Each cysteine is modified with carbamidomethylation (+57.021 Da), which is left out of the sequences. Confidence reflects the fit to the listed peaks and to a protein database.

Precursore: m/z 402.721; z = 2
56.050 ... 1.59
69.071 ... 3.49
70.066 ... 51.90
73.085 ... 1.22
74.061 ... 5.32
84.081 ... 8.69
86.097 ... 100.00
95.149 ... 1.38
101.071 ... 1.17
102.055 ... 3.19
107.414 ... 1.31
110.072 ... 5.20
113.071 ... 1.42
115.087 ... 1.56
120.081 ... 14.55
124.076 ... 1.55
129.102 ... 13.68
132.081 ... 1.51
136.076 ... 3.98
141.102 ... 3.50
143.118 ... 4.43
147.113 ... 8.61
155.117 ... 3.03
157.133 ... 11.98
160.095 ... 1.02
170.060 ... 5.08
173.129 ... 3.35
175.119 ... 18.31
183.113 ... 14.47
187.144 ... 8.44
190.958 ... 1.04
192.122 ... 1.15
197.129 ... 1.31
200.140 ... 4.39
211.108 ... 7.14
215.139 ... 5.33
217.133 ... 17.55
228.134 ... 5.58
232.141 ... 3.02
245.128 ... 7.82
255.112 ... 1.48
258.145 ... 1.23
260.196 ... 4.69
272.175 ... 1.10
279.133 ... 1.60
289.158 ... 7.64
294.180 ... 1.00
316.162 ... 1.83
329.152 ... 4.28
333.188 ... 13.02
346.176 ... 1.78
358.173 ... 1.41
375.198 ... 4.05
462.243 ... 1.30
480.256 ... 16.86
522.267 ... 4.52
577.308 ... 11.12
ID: INPFTGR
How sure: secure
Chemical formula: C36H57N11O10 | Monoisotopic mass: 803.4290 Da | Intensity explained: 66% | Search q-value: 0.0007 | Protein: Pre-mRNA-splicing factor ATP-dependent RNA helicase PRP43 (PRP43, P53131) | Organism: Saccharomyces cerevisiae
Annotated peaks:
56.050 ... 1.59 ?
69.071 ... 3.49 ?
70.066 ... 51.90 P immonium
73.085 ... 1.22 ?
74.061 ... 5.32 T immonium
84.081 ... 8.69 ?
86.097 ... 100.00 L/I immonium
95.149 ... 1.38 ?
101.071 ... 1.17 ?
102.055 ... 3.19 ?
107.414 ... 1.31 ?
110.072 ... 5.20 ?
113.071 ... 1.42 ?
115.087 ... 1.56 ?
120.081 ... 14.55 F immonium
124.076 ... 1.55 ?
129.102 ... 13.68 ?
132.081 ... 1.51 ?
136.076 ... 3.98 ?
141.102 ... 3.50 ?
143.118 ... 4.43 ?
147.113 ... 8.61 ?
155.117 ... 3.03 ?
157.133 ... 11.98 ?
160.095 ... 1.02 ?
170.060 ... 5.08 ?
173.129 ... 3.35 ?
175.119 ... 18.31 y1
183.113 ... 14.47 ?
187.144 ... 8.44 ?
190.958 ... 1.04 ?
192.122 ... 1.15 ?
197.129 ... 1.31 ?
200.140 ... 4.39 a2
211.108 ... 7.14 b2-NH3
215.139 ... 5.33 ?
217.133 ... 17.55 PF-CO internal
228.134 ... 5.58 b2
232.141 ... 3.02 y2
245.128 ... 7.82 PF internal
255.112 ... 1.48 ?
258.145 ... 1.23 ?
260.196 ... 4.69 ?
272.175 ... 1.10 ?
279.133 ... 1.60 ?
289.158 ... 7.64 y5 2+
294.180 ... 1.00 ?
316.162 ... 1.83 y3-NH3
329.152 ... 4.28 ?
333.188 ... 13.02 y3
346.176 ... 1.78 y6 2+
358.173 ... 1.41 ?
375.198 ... 4.05 ?
462.243 ... 1.30 y4-H2O
480.256 ... 16.86 y4
522.267 ... 4.52 ?
577.308 ... 11.12 y5

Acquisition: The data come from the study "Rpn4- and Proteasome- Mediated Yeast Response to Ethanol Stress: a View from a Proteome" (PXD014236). The material is from Saccharomyces cerevisiae. Sample details: medium: YPD. Peptides were produced with trypsin as the protease. The mass spectrometer used for acquisition was Q Exactive HF.